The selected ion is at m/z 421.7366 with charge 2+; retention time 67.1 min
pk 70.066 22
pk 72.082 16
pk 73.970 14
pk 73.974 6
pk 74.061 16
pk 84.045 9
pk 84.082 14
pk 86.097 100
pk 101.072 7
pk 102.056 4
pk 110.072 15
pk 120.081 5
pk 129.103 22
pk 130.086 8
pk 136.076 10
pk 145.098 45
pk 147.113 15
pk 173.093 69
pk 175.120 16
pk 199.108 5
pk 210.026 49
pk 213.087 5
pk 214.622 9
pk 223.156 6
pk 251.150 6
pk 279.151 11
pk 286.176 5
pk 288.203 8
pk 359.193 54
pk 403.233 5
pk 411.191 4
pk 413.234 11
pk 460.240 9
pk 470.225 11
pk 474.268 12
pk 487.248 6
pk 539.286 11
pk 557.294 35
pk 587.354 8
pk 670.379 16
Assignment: TALPTPDK
Match confidence: 99%
Other contenders: none
Formula: C37H63N9O13
Monoisotopic mass: 841.4545 Da
Mass error: +4.9 ppm
Intensity explained: 67%
Cleavages seen: 5 of 7
Measured neutral mass: 841.459 Da
Interpreted peaks:
m/z 70.066: imm P
m/z 74.061: a1
m/z 84.082: imm K-NH3
m/z 86.097: imm L/I
m/z 129.103: y1-H2O
m/z 130.086: y1-NH3
m/z 145.098: a2
m/z 147.113: y1
m/z 173.093: b2
m/z 199.108: int PT
m/z 213.087: int PD
m/z 279.151: y5++
m/z 286.176: b3
m/z 359.193: y3
m/z 411.191: int PTPD
m/z 460.240: y4
m/z 539.286: y5-H2O
m/z 557.294: y5
m/z 670.379: y6

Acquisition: This one is from Mus musculus. The digestion used trypsin. Tandem mass spectra were obtained on Q Exactive Plus by means of HCD fragmentation.